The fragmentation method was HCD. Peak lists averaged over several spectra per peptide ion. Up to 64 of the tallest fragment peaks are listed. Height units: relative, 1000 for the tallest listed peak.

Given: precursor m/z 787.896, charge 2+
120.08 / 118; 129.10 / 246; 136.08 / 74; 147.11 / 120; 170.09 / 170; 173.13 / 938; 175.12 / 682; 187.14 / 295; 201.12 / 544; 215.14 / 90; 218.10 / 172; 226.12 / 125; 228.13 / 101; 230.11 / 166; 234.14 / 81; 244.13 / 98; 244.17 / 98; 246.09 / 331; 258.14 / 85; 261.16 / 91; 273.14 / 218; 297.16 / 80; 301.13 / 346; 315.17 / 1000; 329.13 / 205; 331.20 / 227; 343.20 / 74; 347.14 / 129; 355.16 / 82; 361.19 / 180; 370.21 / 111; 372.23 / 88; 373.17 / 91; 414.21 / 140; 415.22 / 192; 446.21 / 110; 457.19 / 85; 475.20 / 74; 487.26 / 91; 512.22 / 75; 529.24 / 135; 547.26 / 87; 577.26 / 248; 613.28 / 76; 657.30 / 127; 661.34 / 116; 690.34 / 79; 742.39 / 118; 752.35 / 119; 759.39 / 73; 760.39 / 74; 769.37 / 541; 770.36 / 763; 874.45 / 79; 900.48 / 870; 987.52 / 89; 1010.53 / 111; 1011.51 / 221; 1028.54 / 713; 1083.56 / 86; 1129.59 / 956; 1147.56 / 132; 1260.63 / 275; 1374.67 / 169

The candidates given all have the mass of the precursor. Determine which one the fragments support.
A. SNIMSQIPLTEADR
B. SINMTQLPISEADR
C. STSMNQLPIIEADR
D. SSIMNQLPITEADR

B, SINMTQLPISEADR.

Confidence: 99%
Ions assigned: 315.17 (b3), 1129.59 (y10), 173.13 (a2), 900.48 (y8), 1028.54 (y9), 175.12 (y1), 201.12 (b2), 246.09 (internal NM), 1260.63 (y11), 577.26 (y5), 1011.51 (y9-NH3), 329.13 (internal NMT-H2O), 361.19 (y3), 218.10 (internal NM-CO), 1374.67 (y12), 230.11 (internal TQ), 347.14 (internal NMT), 657.30 (b6-H2O), 1010.53 (y9-H2O), 446.21 (b4), 228.13 (internal IN), 547.26 (b5), 297.16 (b3-H2O), 690.34 (y6), 613.28 (internal PISEAD), 343.20 (internal TQL), 475.20 (internal NMTQ)